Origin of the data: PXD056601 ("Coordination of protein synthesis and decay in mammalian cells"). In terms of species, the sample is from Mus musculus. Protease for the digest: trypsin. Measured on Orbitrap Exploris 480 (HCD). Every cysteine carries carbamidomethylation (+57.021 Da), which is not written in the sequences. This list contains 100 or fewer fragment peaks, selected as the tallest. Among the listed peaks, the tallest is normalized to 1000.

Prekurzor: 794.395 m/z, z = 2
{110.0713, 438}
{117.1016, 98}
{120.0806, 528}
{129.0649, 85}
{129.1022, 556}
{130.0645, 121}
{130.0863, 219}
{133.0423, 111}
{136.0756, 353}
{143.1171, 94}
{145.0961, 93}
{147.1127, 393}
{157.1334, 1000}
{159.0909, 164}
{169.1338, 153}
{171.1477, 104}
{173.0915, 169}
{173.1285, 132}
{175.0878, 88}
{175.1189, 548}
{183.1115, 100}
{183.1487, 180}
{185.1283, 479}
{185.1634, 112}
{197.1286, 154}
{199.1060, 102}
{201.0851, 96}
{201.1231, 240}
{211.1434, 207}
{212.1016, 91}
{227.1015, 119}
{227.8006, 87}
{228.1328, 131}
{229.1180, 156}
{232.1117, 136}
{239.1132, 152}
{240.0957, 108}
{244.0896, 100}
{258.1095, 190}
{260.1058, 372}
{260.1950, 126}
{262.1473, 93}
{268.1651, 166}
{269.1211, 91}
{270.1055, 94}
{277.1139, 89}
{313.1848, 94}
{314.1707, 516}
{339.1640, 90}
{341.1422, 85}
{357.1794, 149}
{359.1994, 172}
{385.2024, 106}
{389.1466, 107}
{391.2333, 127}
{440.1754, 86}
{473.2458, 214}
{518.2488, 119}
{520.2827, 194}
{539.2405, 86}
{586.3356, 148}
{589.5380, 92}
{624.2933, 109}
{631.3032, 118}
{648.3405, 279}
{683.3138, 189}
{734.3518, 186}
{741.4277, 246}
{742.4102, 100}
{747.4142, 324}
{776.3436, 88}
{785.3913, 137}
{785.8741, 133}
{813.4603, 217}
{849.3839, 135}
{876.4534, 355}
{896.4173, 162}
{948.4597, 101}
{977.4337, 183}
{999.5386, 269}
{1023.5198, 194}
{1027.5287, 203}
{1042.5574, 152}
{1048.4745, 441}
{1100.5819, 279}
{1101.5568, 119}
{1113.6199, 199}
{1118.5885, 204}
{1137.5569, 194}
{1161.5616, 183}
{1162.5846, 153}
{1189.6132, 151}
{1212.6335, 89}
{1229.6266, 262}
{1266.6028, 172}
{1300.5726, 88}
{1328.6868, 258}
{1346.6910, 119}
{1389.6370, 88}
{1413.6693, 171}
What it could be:
- VCVETWNLLNPSR	0.90
Chemical formula: C69H110N20O21S
Calculated monoisotopic mass: 1586.7875 Da
Share of listed intensity explained: 20%
Source protein: Eukaryotic elongation factor 2 kinase (Eef2k, O08796)
Neutral mass: 1586.775 Da
Order taken from the database: V1-C2, N7-L8
Fragment assignments: 175.1189: y1, 262.1473: y2, 359.1994: y3, 473.2458: y4, 586.3356: y5, 813.4603: y7, 999.5386: y8, 1100.5819: y9, 1229.6266: y10, 1328.6868: y11, 260.1058: b2, 1413.6693: b12, 232.1117: a2, 785.3913: precursor-18^2, 785.8741: precursor-17^2, 133.0423: Imm-C(cam), 159.0909: Imm-W
Another precursor seems to contribute: AIEASSTVGQTAENFEVQEMLK (3+, m/z 794.72): 147.1127: y1, 185.1283: b2, 260.1950: y2, 314.1707: b3, 391.2333: y3, 520.2827: y4, 648.3405: y5, 876.4534: y7, 1023.5198: y8, 1137.5569: y9, 1266.6028: y10